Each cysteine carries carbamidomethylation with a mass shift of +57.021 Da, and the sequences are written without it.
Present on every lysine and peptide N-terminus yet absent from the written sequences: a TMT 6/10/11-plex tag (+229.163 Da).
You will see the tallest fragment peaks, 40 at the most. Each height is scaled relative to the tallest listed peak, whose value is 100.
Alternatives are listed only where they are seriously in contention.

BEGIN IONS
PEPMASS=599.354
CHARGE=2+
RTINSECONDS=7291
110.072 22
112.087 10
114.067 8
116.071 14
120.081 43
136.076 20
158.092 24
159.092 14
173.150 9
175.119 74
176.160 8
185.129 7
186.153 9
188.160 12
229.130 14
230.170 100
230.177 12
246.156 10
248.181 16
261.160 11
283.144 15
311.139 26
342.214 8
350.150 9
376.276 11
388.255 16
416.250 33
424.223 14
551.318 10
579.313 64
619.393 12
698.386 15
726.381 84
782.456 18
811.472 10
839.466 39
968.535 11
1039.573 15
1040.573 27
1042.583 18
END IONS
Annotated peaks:
| m/z | ion |
|---|---|
| 175.12 | y(1) +R |
| 246.16 | y(2) +A |
| 619.39 | y(5) +FLL |
| 782.46 | y(6) +Y |
| 416.25 | b(1) +W |
| 579.31 | b(2) +Y |
| 726.38 | b(3) +F |
| 839.47 | b(4) +L |
| 158.09 | y(1)-NH3 |
| 229.13 | y(2)-NH3 |
| 342.21 | y(3)-NH3 |
| 388.26 | a(1) |
| 551.32 | a(2) |
| 698.39 | a(3) |
| 811.47 | a(4) |
| 185.13 | internal-LA |
| 261.16 | internal-FL |
| 283.14 | internal-YF-CO |
| 311.14 | internal-YF |
| 424.22 | internal-YFL |
| 112.09 | R-NH3 immonium |
| 120.08 | F immonium |
| 136.08 | Y immonium |
| 159.09 | W immonium |
| 230.17 | whole tag |
Assignment: WYFLLAR (secure, 99%)
Modified residues: only the fixed ones; Elemental formula: C58[13C]4H89N12[15N]O11; Intensity explained: 77%; Backbone bonds with an ion: 6 of 6; Order not fixed by the main ion series: none

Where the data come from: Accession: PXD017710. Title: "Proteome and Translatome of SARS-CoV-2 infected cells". The sample is from Homo sapiens. Sample conditions: run type: fraction series; material: cells; fraction: 8. The protease here was trypsin. Setup: Q Exactive HF, HCD.